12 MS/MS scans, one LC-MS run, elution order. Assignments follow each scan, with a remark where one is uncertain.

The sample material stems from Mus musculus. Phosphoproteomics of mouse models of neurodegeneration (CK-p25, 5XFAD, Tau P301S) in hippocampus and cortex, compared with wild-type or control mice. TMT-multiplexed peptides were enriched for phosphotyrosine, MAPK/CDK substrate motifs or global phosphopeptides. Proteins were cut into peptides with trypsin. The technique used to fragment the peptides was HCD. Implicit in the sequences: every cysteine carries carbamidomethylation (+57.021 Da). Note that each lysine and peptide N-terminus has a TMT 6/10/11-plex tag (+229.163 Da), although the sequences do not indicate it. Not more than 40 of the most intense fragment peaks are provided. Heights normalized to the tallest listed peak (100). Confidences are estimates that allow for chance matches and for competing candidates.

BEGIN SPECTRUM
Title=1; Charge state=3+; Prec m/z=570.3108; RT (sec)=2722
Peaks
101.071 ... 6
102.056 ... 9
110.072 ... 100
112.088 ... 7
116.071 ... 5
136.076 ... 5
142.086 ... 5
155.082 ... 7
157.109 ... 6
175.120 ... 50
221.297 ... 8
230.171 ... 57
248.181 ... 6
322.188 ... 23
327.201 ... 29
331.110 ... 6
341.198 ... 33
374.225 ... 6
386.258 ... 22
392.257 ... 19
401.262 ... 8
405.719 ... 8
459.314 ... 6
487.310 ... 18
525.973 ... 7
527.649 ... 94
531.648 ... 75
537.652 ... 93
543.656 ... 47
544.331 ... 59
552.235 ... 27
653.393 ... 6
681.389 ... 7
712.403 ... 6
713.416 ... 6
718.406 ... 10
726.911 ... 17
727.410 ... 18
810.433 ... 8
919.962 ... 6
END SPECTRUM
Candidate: SGIGHES(+79.97)SLKR 0.65 or SGIGHESS(+79.97)LKR 0.35
The peaks do not settle the modification site.
Peaks accounted for (first sequence): 110.072 imm. H | 537.652 precursor-H3PO4 3+ | 544.331 b4 | 230.171 whole tag | 175.120 y1 | 341.198 b5 2+ | 487.310 b3 | 102.056 imm. E | 810.433 b6 | 401.262 y5-H3PO4 2+ | 405.719 b6 2+ | 681.389 b5 | 112.088 imm. R-NH3 | 157.109 y1-H2O | 374.225 b2 | 653.393 a5 | 459.314 a3

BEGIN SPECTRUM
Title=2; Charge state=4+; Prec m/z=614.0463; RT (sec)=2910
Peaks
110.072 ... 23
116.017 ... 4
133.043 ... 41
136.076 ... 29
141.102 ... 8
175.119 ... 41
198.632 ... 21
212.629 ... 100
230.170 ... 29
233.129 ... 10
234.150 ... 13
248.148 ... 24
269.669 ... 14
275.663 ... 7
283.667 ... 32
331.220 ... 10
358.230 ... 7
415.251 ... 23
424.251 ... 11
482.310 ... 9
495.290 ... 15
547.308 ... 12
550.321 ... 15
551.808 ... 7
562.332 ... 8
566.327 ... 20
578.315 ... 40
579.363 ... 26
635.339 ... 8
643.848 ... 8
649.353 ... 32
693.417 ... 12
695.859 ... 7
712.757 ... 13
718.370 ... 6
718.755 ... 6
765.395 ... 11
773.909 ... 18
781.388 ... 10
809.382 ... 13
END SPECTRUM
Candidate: QGYACPYYHNS(+79.97)KDRR 0.95
Modifications: phosphorylation on S11; Bond coverage: 7 of 14; Order taken from the database: P6-D13
Peaks accounted for: 133.043 imm. C(cam) | 175.119 y1 | 578.315 b3 | 649.353 b4 | 230.170 whole tag | 136.076 imm. Y | 110.072 imm. H | 415.251 b2 | 773.909 y10-H3PO4 2+ | 550.321 a3 | 809.382 b5 | 781.388 a5 | 331.220 y2 | 643.848 y8-H3PO4 2+ | 358.230 b1

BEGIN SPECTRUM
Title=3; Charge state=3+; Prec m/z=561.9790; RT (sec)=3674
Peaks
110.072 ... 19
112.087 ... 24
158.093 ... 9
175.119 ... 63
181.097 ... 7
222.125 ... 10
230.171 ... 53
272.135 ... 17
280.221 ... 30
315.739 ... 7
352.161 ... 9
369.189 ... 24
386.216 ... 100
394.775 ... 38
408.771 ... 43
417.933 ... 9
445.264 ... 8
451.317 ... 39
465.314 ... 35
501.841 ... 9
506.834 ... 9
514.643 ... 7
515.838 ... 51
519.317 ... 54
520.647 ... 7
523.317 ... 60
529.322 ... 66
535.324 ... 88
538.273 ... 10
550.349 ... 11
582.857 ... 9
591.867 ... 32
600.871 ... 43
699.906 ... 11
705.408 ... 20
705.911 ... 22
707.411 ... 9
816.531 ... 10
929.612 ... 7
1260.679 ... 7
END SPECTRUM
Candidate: KAGTITST(+79.97)PNR 0.45 or KAGTITS(+79.97)TPNR 0.40 or KAGTIT(+79.97)STPNR 0.10
The peaks do not settle the modification site.
Peaks accounted for (first sequence): 386.216 y3 | 529.322 precursor-H3PO4 3+ | 175.119 y1 | 230.171 whole tag | 515.838 b6 2+ | 408.771 b4 2+ | 600.871 b8-H3PO4 2+ | 465.314 b5 2+ | 112.087 imm. R-NH3 | 369.189 y3-NH3 | 272.135 y2-NH3 | 550.349 b7-H2O 2+ | 816.531 b4 | 158.093 y1-NH3 | 506.834 b6-H2O 2+ | 929.612 b5

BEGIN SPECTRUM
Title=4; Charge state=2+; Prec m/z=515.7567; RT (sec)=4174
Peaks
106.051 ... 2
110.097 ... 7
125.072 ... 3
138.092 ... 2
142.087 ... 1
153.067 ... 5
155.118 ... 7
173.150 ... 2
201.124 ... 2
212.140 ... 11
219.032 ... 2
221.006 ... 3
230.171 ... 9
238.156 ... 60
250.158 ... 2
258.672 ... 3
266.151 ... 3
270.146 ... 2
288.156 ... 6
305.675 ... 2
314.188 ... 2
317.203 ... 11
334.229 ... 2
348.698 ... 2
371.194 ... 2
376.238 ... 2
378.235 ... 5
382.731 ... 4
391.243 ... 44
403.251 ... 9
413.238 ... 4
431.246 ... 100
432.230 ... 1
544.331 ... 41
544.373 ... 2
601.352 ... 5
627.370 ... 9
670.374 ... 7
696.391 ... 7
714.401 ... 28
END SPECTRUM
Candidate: SNIT(+79.97)SLS 0.60 or SNITS(+79.97)LS 0.35
The peaks do not settle the modification site.
Peaks accounted for (first sequence): 431.246 b2 | 544.331 b3 | 714.401 b5-H3PO4 | 317.203 b1 | 403.251 a2 | 627.370 b4-H3PO4 | 230.171 whole tag | 288.156 y3-H2O | 413.238 b2-H2O | 106.051 y1 | 201.124 y2-H2O

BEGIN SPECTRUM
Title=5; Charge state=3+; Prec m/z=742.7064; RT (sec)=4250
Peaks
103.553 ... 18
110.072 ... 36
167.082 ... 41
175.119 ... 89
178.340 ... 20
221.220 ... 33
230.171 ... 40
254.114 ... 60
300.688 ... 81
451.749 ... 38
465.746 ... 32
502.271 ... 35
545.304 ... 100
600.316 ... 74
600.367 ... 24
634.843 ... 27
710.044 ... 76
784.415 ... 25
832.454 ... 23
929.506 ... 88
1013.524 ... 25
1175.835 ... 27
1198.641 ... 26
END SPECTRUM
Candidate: RVDSNETVS(+79.97)PSSLPSSVR 0.85
Modifications: phosphorylation on S9; Bond coverage: 6 of 17; Order taken from the database: R1-D3, S4-E6, T7-S9, S11-L13, P14-V17
Peaks accounted for: 545.304 y5 | 175.119 y1 | 929.506 y9 | 300.688 b3 2+ | 710.044 precursor-H3PO4 3+ | 600.316 b9-H3PO4 2+ | 230.171 whole tag | 465.746 b6 2+ | 1198.641 y12-H3PO4 | 1013.524 b7-H2O | 784.415 b5-NH3 | 600.367 b3 | 832.454 y8

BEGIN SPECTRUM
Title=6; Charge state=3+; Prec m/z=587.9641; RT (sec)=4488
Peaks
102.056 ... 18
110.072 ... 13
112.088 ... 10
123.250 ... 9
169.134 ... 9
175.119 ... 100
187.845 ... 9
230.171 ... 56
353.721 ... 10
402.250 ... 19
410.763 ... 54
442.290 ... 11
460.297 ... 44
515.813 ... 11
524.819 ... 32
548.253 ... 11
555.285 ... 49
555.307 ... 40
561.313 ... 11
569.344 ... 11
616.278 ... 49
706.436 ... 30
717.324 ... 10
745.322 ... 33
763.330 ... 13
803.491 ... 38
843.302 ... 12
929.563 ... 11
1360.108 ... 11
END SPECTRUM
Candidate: S(+79.97)DSDEVPPRVPVR 0.45 or SDS(+79.97)DEVPPRVPVR 0.45
The peaks do not settle the modification site.
Peaks accounted for (first sequence): 175.119 y1 | 230.171 whole tag | 410.763 y7 2+ | 616.278 b4-H3PO4 | 460.297 y8 2+ | 555.307 precursor-H3PO4 3+ | 803.491 y7-NH3 | 745.322 b5-H3PO4 | 524.819 y9 2+ | 706.436 y6-NH3 | 402.250 y7-NH3 2+ | 102.056 imm. E | 843.302 b5 | 515.813 y9-H2O 2+ | 112.088 imm. R-NH3 | 353.721 y6-NH3 2+

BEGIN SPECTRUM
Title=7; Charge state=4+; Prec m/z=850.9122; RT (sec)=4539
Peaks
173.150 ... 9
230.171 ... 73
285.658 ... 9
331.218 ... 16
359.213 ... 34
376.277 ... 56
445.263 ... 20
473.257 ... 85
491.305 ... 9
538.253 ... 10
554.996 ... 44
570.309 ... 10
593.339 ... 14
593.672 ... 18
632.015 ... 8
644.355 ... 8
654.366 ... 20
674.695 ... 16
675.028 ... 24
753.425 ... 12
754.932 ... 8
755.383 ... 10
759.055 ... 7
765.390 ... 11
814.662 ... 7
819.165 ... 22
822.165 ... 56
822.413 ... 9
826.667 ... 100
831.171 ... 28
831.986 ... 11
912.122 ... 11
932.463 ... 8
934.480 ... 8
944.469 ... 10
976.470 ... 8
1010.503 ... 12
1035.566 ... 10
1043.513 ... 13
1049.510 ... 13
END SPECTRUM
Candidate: ENPPVEDSS(+79.97)DEDDKRNPGNLYDK 0.50 or ENPPVEDS(+79.97)SDEDDKRNPGNLYDK 0.45
The peaks do not settle the modification site.
Peaks accounted for (first sequence): 473.257 b2 | 230.171 whole tag | 376.277 y1 | 554.996 y10 3+ | 359.213 b1 | 675.028 y13 3+ M+1 | 654.366 y3 | 445.263 a2 | 593.672 y11 3+ M+1 | 331.218 a1 | 674.695 y13 3+ | 593.339 y11 3+ | 1010.503 b7 | 831.986 y10 2+ | 538.253 int. PPVED | 1035.566 y7 | 570.309 b3 | 491.305 y2 | 644.355 y9-H2O 2+

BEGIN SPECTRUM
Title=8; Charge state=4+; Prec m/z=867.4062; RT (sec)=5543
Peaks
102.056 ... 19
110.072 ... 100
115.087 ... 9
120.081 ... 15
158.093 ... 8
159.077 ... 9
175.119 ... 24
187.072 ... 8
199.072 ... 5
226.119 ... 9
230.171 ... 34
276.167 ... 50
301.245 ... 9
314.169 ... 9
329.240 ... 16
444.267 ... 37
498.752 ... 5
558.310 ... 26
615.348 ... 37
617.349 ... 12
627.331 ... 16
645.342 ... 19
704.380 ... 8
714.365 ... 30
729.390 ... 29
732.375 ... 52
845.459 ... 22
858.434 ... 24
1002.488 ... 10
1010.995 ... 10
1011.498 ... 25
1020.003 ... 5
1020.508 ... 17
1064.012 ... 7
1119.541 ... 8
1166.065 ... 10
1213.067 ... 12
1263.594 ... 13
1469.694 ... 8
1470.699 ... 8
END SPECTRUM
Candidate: VDNSSLTGESEPQTRS(+79.97)PEFTHENPLETR 0.40 or VDNSSLTGES(+79.97)EPQTRSPEFTHENPLETR 0.20 or VDNSSLT(+79.97)GESEPQTRSPEFTHENPLETR 0.15 or VDNSSLTGESEPQT(+79.97)RSPEFTHENPLETR 0.05
The peaks do not settle the modification site.
Peaks accounted for (first sequence): 110.072 imm. H | 732.375 b5 | 276.167 y2 | 615.348 y5 | 444.267 b2 | 230.171 whole tag | 714.365 b5-H2O | 729.390 y6 | 558.310 b3 | 175.119 y1 | 858.434 y7 | 845.459 b6 | 102.056 imm. E | 645.342 b4 | 627.331 b4-H2O | 329.240 b1 | 120.081 imm. F | 617.349 a4 | 1010.995 y17-H3PO4 2+ | 159.077 int. TG | 226.119 int. PQ | 301.245 a1 | 158.093 y1-NH3 | 704.380 a5 | 1470.699 y12 M+1 | 187.072 int. GE | 1469.694 y12

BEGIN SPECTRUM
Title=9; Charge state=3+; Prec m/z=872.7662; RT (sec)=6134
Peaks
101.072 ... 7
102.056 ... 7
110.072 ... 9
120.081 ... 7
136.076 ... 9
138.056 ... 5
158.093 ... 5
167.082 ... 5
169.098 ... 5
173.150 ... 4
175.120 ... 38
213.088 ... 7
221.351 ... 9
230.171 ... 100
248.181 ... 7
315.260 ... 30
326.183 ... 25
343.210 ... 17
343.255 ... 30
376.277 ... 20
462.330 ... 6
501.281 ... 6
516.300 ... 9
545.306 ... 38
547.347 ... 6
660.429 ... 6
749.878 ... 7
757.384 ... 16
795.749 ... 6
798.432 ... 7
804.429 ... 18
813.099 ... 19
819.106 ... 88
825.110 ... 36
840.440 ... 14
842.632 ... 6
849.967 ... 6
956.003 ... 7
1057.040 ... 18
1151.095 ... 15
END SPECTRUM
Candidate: IFGLM(+15.99)VDRQSQGTT(+79.97)PDTTPAR 0.65 or IFGLM(+15.99)VDRQSQGT(+79.97)TPDTTPAR 0.15 or IFGLM(+15.99)VDRQS(+79.97)QGTTPDTTPAR 0.05
The peaks do not settle the modification site.
Peaks accounted for (first sequence): 230.171 whole tag | 175.120 y1 | 545.306 y5 | 343.255 b1 | 315.260 a1 | 326.183 y3-NH3 | 343.210 y3 | 757.384 y7 | 120.081 imm. F | 101.072 imm. Q | 547.347 b3 | 660.429 b4 | 462.330 a2 | 158.093 y1-NH3

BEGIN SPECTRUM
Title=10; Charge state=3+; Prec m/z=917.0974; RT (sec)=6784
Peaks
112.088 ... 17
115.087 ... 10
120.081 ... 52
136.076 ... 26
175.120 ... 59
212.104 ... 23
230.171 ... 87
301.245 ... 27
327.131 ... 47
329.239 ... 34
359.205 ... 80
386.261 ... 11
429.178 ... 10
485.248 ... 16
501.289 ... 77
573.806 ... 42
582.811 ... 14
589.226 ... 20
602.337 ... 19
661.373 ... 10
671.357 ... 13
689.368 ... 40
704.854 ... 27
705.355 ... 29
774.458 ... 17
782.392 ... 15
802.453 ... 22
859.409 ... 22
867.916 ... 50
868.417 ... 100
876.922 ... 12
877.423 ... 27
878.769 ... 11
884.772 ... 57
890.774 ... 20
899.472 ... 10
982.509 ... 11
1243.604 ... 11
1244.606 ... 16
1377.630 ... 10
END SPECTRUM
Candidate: VGDTSLDPNDFDFTVTGRGS(+79.97)PSR 0.95
Modifications: phosphorylation on S20; Bond coverage: 9 of 22; Order taken from the database: D7-D10, F11-S20, P21-S22
Peaks accounted for: 868.417 y16-H3PO4 2+ M+1 | 230.171 whole tag | 359.205 y3 | 501.289 b3 | 175.120 y1 | 120.081 imm. F | 867.916 y16-H3PO4 2+ | 327.131 int. DPN | 573.806 y11-H3PO4 2+ | 689.368 b5 | 329.239 b1 | 705.355 y13-H3PO4 2+ M+1 | 704.854 y13-H3PO4 2+ | 301.245 a1 | 212.104 int. PN | 802.453 b6 | 589.226 int. PNDFD | 602.337 b4 | 112.088 imm. R-NH3 | 774.458 a6 | 1244.606 b10 M+1 | 485.248 y5-H3PO4 | 671.357 b5-H2O | 1243.604 b10 | 386.261 b2 | 661.373 a5 | 899.472 b7-H2O

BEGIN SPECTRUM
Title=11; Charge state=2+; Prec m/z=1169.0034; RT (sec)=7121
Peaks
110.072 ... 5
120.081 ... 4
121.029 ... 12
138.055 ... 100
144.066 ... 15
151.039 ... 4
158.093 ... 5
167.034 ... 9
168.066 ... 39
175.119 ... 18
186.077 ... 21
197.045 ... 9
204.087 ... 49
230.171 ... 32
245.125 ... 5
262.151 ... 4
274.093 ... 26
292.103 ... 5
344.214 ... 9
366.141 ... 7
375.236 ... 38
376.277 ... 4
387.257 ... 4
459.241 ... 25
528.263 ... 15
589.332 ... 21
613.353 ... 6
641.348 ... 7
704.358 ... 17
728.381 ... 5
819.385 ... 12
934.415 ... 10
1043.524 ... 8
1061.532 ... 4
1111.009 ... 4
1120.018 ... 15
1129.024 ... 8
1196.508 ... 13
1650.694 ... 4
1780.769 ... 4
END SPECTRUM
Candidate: NDS(+79.97)LSSLDFDDDDVDLSR 0.90 or NDSLS(+79.97)SLDFDDDDVDLSR 0.05
The peaks do not settle the modification site.
Modifications: phosphorylation on S3; Bond coverage: 10 of 17; Order taken from the database: S3-D8, F9-D10, V14-D15
Peaks accounted for (first sequence): 375.236 y3 | 230.171 whole tag | 459.241 b2 | 589.332 y5 | 175.119 y1 | 704.358 y6 | 528.263 b3-H3PO4 | 1120.018 precursor-H3PO4 2+ | 1196.508 y10 | 819.385 y7 | 934.415 y8 | 344.214 b1 | 1043.524 b8-H3PO4 | 641.348 b4-H3PO4 | 728.381 b5-H3PO4 | 245.125 y2-NH3 | 158.093 y1-NH3 | 262.151 y2 | 1650.694 b13-H3PO4 | 120.081 imm. F

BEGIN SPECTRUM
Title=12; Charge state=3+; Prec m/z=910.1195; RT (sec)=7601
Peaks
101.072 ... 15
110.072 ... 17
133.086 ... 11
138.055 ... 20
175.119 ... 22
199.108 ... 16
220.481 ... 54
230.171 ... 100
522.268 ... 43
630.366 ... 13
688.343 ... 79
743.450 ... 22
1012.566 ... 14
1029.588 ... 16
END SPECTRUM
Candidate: LGETLQGTLCGAGPTSGLPS(+79.97)PSYR 0.90
Modifications: phosphorylation on S20; Bond coverage: 5 of 23; Order taken from the database: L1-T4, Q6-T8, L9-S20, P21-Y23
Peaks accounted for: 230.171 whole tag | 688.343 y6-H3PO4 | 522.268 y4 | 175.119 y1 | 743.450 b5 | 1029.588 b8 | 199.108 int. PT | 101.072 imm. Q | 630.366 b4